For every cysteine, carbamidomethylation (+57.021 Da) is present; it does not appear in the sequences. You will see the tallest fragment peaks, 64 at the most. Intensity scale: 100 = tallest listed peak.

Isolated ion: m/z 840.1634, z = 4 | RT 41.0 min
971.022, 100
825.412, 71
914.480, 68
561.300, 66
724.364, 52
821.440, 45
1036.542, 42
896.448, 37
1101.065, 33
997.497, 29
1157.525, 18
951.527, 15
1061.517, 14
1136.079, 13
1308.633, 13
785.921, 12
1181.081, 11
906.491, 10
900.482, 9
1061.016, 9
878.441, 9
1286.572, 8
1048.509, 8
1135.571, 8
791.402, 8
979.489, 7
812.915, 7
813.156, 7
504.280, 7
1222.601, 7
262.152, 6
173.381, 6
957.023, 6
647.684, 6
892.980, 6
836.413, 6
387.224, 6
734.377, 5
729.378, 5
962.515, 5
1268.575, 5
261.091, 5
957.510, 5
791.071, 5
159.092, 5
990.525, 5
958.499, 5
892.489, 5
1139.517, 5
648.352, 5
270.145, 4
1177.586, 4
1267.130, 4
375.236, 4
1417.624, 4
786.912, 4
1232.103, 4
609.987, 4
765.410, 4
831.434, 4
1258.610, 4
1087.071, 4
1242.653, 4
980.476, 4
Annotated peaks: immonium W (159.092), internal-ME (261.091), y2 (262.152), b3-18 (270.145), y3 (375.236), b4 (387.224), y4 (504.280), y5 (561.300), b17^3 (609.987), b18^3 (647.684), y6 (724.364), b14^2 (729.378), b20^3 (734.377), b15^2 (785.921), b16^2 (821.440), y7 (825.412), y8-18 (878.441), y8 (896.448), b17^2 (914.480), b9 (951.527), b18-17^2 (962.515), b18^2 (971.022), y9-18 (979.489), y9-17 (980.476), y9 (997.497), b19^2 (1036.542), b20^2 (1101.065), y10-18 (1139.517), y10 (1157.525), b21^2 (1181.081), b22-18^2 (1222.601), b12 (1242.653), b23-17^2 (1258.610), b23^2 (1267.130), y11 (1286.572), b24-18^2 (1308.633)
First choice: STVVIQSHVPGHSQLAWLMECTATYGELSR - 99%
Molecular formula: C146H229N41O46S2 | Calculated monoisotopic mass: 3356.6282 Da | Precursor mass error: -1.1 ppm | Explained intensity: 80% | Bond coverage: 18 of 29 | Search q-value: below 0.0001 | Observed mass: 3356.624 Da | Order not fixed by the main ion series: S1-V4, I5-V9, P10-H12, S13-Q14, S29-R30

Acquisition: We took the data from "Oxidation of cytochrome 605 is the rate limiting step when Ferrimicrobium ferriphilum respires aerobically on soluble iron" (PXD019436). Organism: Ferrimicrobium acidiphilum DSM 19497. Experimental condition: strain: DSM 19497; material: cells. Proteins were subjected to digestion with trypsin. These are HCD spectra acquired on Orbitrap Fusion.